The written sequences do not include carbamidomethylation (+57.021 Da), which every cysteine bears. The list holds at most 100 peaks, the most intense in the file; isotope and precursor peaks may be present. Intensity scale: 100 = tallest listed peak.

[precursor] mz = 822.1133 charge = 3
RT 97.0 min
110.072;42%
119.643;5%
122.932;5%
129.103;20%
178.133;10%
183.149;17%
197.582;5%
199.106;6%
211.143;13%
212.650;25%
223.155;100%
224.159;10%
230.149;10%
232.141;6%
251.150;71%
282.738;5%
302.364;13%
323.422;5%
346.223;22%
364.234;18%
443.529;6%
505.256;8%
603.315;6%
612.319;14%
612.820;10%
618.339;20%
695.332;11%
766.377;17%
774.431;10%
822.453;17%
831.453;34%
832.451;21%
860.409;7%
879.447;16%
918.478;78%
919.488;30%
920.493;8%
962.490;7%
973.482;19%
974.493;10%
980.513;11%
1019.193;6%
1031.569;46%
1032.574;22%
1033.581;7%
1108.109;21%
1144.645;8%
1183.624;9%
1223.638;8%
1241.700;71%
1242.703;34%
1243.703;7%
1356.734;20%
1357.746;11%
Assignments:
mz,ion
110.072,H immonium
183.149,int. PI-CO
211.143,int. PI
223.155,a2
224.159,a2 iso1
230.149,int. TK
232.141,y2
251.150,b2
346.223,b3-H2O
364.234,b3
505.256,y4
603.315,b11-H2O²⁺
612.319,b11²⁺
612.820,b11²⁺ iso1
618.339,y5
695.332,b6
766.377,b7
774.431,y7
831.453,y8
832.451,y8 iso1
879.447,b8
918.478,y9
919.488,y9 iso1
920.493,y9 iso2
962.490,b9-H2O
980.513,b9
1031.569,y10
1032.574,y10 iso1
1033.581,y10 iso2
1108.109,b21-H2O²⁺
1144.645,y11
1223.638,b11
1241.700,y12
1242.703,y12 iso1
1243.703,y12 iso2
1356.734,y13
1357.746,y13 iso1
Plausible peptides: {"HIISEDALTKDPILSGGVICLGR": "99%"}
PTMs: only the fixed ones
Theoretical neutral mass: 2463.3155 Da
Intensity explained: 83%
Cleavages seen: 16 of 22
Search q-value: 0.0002
Organism: Saccharomyces cerevisiae

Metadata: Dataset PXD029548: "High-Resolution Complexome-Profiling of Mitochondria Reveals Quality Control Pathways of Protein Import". Origin (species): Saccharomyces cerevisiae. Recorded for this sample: material: isolated mitochondria; extract: digitonin-solubilised protein complexes, blue native gel slice; fraction: gel slice 113. The peptides result from digestion with trypsin. Acquisition instrument: Orbitrap Exploris 480.